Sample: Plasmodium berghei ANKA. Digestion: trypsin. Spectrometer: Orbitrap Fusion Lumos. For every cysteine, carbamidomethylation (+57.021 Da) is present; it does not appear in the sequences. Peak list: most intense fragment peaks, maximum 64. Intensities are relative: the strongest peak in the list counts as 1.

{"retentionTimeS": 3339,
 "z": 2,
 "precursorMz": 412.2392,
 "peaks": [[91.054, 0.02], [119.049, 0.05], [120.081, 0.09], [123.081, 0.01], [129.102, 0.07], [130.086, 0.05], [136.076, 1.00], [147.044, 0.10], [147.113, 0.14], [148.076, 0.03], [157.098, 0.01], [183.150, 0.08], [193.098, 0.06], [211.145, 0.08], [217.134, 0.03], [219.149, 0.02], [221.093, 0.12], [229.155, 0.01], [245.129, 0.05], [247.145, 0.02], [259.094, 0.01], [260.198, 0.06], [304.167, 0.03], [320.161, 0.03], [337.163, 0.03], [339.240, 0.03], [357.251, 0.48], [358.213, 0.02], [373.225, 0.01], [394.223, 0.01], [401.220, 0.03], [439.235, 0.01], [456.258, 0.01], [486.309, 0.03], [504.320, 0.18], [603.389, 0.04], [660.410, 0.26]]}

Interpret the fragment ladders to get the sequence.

The 2+ precursor at m/z 412.2392 corresponds to a neutral mass of 822.464 Da.

y series, C-terminal end first, starting from the mass of water plus a proton (19.018):
y1 147.113: +128.095 = K
y2 260.198: +113.085 = L/I
y3 357.251: +97.053 = P
y4 504.320: +147.069 = F
y5 603.389: +99.069 = V
y6 660.410: +57.021 = G
MH+ - last y ion: 163.06 = Y

b-ion series, N-terminus onward, starting at 1.007 (a proton):
b2 221.093: +220.086 = a gap that fits G + Y (order open)
b3 320.161: +99.068 = V

Matched to YGVFPLK, 822.464 Da calc. These steps cannot tell L from I.

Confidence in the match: secure
Identified fragments: 147.113 y1 | 260.198 y2 | 357.251 y3 | 504.320 y4 | 603.389 y5 | 660.410 y6 | 221.093 b2 | 320.161 b3 | 129.102 y1-H2O | 130.086 y1-NH3 | 339.240 y3-H2O | 486.309 y4-H2O | 193.098 a2 | 157.098 internal GV | 183.150 internal PL-CO | 211.145 internal PL | 217.134 internal FP-CO | 219.149 internal VF-CO | 245.129 internal FP | 247.145 internal VF | 304.167 internal GVF | 358.213 internal FPL | 401.220 internal GVFP | 120.081 F immonium | 136.076 Y immonium